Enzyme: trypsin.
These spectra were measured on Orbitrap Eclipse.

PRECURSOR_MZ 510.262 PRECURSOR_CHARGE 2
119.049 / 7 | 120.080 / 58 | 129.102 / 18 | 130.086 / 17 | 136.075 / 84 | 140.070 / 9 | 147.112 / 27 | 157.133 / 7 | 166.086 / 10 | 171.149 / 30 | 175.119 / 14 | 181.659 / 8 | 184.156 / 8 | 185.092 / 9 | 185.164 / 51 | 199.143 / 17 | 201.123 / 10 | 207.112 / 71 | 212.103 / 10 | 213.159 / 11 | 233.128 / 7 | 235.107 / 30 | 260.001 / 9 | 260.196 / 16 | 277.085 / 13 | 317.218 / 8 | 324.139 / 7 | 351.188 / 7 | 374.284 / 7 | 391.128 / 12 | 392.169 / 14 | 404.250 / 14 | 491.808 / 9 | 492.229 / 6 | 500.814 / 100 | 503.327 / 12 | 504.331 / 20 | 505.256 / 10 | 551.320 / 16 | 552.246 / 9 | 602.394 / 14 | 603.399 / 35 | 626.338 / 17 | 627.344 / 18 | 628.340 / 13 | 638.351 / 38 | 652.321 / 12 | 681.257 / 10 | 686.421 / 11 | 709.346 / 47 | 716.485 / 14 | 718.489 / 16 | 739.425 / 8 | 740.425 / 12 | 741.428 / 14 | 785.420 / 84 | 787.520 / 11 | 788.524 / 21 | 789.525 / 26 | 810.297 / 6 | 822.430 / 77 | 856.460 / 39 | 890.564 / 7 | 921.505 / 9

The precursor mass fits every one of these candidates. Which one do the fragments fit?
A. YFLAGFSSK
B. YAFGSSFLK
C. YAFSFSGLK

It is C, YAFSFSGLK. Looking at matched b and y ions, we get 2 for A, 6 for B and 9 for C.

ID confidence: 99%
Marked peaks: immonium F (120.080); y1-H2O (129.102); y1-NH3 (130.086); immonium Y (136.075); y1 (147.112); a2 (207.112); b2 (235.107); y2 (260.196); y3 (317.218); y4 (404.250); y5 (551.320); y6 (638.351); y7 (785.420); y8 (856.460)
Another precursor seems to contribute: VVLGFLGC[Carbamidomethyl]R [z=2] - y1 (175.119); b2 (199.143); y3 (392.169); y4 (505.256); y5 (652.321); b7 (686.421); y6 (709.346); y7 (822.430)